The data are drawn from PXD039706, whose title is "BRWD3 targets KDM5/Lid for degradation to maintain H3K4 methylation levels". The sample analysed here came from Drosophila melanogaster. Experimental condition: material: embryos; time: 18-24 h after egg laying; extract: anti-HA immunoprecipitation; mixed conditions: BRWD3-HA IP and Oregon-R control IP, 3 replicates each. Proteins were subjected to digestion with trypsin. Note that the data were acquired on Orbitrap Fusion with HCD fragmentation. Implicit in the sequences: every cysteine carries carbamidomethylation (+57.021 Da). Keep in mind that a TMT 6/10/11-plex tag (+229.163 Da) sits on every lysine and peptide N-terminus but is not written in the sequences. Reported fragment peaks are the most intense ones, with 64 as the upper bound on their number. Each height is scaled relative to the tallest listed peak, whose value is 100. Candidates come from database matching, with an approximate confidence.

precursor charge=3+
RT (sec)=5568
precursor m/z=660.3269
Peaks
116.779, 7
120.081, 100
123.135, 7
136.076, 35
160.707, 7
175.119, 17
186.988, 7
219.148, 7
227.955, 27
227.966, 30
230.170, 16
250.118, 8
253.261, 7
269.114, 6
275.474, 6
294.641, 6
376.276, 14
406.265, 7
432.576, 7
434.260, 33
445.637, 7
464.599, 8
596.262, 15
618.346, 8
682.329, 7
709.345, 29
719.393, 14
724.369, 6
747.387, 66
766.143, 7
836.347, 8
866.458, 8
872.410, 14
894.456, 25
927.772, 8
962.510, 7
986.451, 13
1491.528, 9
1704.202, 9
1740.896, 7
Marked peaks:
m/z 175.119: y1 +R
m/z 596.262: y4 +NFC
m/z 709.345: y5 +L
m/z 872.410: y6 +Y
m/z 986.451: y7 +N
m/z 434.260: b2 +GF
m/z 618.346: b4 +PS
m/z 747.387: b5 +E
m/z 894.456: b6 +F
m/z 406.265: a2
m/z 719.393: a5
m/z 866.458: a6
m/z 120.081: Imm-F
m/z 136.076: Imm-Y
m/z 230.170: whole tag
Rank 1: GFPSEFVNYLNFCR
P(correct): 99%
Modifications: only the fixed ones; Elemental formula: C89[13C]4H132N21[15N]O24S; Calculated monoisotopic mass: 1977.9610 Da; Precursor error: -1.1 ppm; Bond coverage: 9 of 13; Neutral mass: 1977.959 Da; Order not shown by the fragments: G1-F2, P3-S4, N11-C13